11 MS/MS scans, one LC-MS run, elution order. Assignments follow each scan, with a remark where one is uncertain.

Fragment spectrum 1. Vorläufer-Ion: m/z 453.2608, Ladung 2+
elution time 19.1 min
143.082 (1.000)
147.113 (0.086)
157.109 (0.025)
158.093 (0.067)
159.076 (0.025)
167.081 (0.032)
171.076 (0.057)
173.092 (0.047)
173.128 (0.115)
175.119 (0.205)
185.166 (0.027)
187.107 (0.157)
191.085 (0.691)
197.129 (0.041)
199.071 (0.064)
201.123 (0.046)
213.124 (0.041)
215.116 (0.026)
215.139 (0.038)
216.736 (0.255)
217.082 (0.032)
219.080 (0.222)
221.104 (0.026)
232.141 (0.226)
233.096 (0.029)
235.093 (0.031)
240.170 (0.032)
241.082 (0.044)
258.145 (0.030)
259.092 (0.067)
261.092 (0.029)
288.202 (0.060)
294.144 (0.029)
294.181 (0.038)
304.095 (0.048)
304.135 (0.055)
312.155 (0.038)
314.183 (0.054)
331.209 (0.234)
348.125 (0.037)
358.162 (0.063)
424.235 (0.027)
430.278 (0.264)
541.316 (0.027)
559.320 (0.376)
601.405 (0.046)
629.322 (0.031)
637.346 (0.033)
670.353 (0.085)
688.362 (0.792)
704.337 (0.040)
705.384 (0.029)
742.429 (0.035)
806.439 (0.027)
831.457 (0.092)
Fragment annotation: no ion series assigned
Proposed peptide: unidentified
Seems to contain ions of: SMEEVVGR/2 at m/z 453.72, with y1 175.119, b2 219.080, y2 232.141, y3 331.209, b3 348.125, y4 430.278, y5 559.320, y6 688.362

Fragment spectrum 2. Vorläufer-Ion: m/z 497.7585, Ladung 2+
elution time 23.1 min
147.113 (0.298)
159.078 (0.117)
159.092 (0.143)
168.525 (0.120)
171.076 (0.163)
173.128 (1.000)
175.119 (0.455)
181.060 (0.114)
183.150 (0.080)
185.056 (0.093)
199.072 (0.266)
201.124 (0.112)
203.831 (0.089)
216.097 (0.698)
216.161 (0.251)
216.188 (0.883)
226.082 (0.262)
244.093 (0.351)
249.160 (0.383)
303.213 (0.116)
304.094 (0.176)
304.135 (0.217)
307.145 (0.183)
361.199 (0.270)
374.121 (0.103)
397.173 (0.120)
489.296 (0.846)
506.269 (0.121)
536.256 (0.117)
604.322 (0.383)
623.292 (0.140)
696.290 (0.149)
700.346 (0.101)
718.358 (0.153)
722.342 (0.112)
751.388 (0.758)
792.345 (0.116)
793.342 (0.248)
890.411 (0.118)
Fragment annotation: no ion series assigned
Proposed peptide: no confident match

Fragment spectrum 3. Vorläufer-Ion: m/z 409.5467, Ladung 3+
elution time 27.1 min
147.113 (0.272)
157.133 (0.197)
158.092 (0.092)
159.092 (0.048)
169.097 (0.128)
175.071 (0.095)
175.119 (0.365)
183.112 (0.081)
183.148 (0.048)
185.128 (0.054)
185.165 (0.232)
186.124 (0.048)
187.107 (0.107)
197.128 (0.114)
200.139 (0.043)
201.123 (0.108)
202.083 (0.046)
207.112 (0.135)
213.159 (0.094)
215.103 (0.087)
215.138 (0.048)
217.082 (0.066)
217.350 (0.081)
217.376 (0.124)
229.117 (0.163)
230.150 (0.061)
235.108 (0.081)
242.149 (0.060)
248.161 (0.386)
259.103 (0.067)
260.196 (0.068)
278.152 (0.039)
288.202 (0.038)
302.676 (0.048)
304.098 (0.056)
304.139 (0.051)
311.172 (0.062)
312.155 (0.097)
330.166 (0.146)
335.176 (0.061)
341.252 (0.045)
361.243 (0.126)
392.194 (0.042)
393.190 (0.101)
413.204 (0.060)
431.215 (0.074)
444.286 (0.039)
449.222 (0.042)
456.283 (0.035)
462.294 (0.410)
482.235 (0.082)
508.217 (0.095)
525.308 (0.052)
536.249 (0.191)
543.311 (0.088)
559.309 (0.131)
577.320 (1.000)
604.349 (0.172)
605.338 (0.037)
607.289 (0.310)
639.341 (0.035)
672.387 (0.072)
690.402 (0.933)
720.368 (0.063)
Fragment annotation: no ion series assigned
Proposed peptide: none found

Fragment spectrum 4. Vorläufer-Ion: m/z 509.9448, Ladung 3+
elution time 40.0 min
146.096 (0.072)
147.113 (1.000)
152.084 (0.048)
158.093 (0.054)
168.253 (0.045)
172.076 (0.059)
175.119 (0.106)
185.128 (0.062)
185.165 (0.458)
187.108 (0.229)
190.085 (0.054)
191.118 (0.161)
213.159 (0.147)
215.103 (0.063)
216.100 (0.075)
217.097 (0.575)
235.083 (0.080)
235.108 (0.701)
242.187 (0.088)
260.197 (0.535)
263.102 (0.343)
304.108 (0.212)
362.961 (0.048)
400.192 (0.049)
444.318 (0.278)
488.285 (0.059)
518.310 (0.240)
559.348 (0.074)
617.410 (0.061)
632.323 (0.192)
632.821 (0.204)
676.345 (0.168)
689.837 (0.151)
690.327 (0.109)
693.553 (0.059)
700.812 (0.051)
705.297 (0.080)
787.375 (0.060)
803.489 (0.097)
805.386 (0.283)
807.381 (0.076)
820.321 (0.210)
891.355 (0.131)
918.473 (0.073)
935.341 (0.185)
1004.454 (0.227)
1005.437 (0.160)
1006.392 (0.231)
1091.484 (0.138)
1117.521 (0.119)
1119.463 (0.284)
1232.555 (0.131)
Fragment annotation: no ion series assigned
Proposed peptide: unknown

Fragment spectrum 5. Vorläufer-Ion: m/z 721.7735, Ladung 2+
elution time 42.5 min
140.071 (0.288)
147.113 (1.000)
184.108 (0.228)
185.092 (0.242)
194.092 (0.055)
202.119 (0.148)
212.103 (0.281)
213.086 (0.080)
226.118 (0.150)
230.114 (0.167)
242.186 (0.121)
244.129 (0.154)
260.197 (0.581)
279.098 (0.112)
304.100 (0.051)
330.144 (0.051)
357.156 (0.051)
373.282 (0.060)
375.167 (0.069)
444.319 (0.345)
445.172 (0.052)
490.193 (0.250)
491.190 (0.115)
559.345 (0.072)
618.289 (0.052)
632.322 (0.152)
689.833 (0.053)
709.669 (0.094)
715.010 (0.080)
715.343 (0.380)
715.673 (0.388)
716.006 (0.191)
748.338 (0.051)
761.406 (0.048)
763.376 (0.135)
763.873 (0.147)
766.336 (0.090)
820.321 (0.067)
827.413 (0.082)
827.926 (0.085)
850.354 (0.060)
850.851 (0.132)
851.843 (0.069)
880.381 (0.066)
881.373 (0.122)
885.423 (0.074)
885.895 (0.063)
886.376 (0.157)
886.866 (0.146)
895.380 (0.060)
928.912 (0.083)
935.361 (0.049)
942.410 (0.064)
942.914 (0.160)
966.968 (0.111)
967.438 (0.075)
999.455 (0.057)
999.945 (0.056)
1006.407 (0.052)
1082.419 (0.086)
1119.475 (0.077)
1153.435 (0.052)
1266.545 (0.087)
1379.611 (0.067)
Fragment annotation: no ion series assigned
Proposed peptide: none found

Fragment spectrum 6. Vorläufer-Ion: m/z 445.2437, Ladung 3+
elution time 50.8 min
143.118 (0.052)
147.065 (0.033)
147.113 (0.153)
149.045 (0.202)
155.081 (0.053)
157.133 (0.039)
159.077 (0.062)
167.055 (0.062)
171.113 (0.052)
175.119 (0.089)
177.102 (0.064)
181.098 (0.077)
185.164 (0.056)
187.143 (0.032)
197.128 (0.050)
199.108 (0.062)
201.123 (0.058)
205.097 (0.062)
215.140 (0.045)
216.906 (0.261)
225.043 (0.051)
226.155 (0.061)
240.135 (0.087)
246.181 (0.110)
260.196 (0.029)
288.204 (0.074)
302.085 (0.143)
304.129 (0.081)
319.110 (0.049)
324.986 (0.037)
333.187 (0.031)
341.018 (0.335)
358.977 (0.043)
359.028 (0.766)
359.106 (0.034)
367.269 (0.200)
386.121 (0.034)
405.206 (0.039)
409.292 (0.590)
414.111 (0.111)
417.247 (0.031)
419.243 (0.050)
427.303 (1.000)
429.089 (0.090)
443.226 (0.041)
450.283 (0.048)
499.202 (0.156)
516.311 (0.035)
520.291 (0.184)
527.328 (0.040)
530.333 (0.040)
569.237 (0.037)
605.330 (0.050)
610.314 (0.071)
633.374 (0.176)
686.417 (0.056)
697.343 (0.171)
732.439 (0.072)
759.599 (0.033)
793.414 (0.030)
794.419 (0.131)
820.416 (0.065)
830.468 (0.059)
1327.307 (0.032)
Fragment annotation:
y1 147.113
b2 159.077
y2 246.181
y5 605.330
Proposed peptide: SAPTFPKPFDVK
How sure: fair, 65%
Not ruled out: none of these [speculative, 35%]

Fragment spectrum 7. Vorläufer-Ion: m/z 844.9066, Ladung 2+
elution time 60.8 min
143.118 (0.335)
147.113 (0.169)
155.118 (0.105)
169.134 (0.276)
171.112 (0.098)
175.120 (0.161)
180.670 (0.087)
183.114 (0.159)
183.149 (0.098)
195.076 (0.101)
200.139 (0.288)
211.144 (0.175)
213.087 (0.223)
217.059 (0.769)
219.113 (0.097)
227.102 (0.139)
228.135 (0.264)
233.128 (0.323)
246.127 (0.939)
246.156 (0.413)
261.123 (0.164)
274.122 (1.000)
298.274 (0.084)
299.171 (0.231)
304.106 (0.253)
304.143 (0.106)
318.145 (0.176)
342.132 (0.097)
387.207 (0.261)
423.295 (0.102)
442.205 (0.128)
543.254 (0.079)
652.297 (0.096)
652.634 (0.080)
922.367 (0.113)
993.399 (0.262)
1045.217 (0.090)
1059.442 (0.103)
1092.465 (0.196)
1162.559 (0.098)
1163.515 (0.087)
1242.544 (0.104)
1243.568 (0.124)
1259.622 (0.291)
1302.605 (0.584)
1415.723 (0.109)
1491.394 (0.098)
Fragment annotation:
y1 147.113
a2 246.127
b2 274.122
b3 387.207
int LPLV 423.295
y8 922.367
y9 993.399
y10 1092.465
y12 1302.605
Proposed peptide: C[Carbamidomethyl]ILPLVASGDEEEEK
How sure: good, 90%
Intensity explained: 35%
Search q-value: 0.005
Source protein: Endoplasmic reticulum lectin (ERLEC1, A0AAA9SSZ3)

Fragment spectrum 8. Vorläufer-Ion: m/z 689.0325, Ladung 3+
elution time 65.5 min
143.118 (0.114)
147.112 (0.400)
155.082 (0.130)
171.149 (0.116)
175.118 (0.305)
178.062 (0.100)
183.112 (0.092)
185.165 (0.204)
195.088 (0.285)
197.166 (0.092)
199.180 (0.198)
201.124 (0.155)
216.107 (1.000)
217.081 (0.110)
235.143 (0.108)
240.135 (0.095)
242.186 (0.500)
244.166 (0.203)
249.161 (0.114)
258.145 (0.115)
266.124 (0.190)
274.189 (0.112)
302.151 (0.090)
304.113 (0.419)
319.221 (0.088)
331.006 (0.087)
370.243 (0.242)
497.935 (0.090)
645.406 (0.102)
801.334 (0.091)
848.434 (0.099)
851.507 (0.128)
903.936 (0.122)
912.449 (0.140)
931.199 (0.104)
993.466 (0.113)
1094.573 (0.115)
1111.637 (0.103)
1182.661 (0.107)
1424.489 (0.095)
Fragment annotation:
y1 147.112
b2 242.186
y2-18 258.145
b3 370.243
y14^2 848.434
y15-17^2 903.936
y15^2 912.449
y9 1094.573
Proposed peptide: LKQEEETLSFIRDSLEK
How sure: fair, 80%
Not ruled out: none of these [speculative, 20%]

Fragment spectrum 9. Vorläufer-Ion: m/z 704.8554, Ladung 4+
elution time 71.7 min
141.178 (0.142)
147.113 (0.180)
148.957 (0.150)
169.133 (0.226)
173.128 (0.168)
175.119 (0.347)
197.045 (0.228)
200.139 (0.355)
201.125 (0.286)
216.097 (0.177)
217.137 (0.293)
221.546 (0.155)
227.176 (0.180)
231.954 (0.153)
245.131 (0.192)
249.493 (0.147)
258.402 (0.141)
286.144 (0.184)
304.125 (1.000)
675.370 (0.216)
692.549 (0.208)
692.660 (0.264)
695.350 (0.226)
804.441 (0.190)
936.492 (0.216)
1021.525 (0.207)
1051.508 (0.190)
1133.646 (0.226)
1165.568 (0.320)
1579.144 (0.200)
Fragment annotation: no ion series assigned
Proposed peptide: no peptide assigned

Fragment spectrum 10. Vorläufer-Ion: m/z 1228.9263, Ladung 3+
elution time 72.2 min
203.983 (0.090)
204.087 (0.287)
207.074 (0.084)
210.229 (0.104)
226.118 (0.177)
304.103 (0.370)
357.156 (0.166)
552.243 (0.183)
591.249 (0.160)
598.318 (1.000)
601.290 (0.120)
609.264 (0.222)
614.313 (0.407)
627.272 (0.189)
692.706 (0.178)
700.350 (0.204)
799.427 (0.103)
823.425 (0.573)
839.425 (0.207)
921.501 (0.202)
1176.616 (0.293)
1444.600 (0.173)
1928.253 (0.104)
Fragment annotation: no ion series assigned
Proposed peptide: unidentified

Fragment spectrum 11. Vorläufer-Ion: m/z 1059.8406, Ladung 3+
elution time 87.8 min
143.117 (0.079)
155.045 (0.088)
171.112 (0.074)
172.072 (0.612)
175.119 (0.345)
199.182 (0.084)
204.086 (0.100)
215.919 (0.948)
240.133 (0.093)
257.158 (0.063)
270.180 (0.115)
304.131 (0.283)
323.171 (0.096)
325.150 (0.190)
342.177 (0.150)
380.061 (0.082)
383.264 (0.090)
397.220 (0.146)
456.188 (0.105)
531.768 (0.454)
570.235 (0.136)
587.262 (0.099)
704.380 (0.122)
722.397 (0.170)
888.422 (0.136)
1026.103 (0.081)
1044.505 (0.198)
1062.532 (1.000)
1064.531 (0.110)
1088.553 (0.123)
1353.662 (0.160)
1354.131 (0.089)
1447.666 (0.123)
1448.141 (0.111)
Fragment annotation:
int LG-28 143.117
b2-17 155.045
int LG 171.112
b2 172.072
y1 175.119
a3 257.158
b4-17 325.150
b4 342.177
b5-17 456.188
y9^2 531.768
b6-17 570.235
b6 587.262
y5-18 704.380
y5 722.397
y9 1062.532
Proposed peptide: GNLGMNC[Carbamidomethyl]QQALQTLIQETDPGADYRIDR
How sure: tentative, 60%
Not ruled out: none of these [tentative, 40%]

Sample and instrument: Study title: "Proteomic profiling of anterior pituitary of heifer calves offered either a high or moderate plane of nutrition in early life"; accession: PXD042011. Source organism: Bos taurus. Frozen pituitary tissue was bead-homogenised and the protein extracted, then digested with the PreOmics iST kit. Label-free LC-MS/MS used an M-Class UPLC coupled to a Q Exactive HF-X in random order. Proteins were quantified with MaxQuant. Experimental condition: material: anterior pituitary; time: 21 weeks of age. Peptides were produced with trypsin as the protease. The spectra were recorded with HCD fragmentation.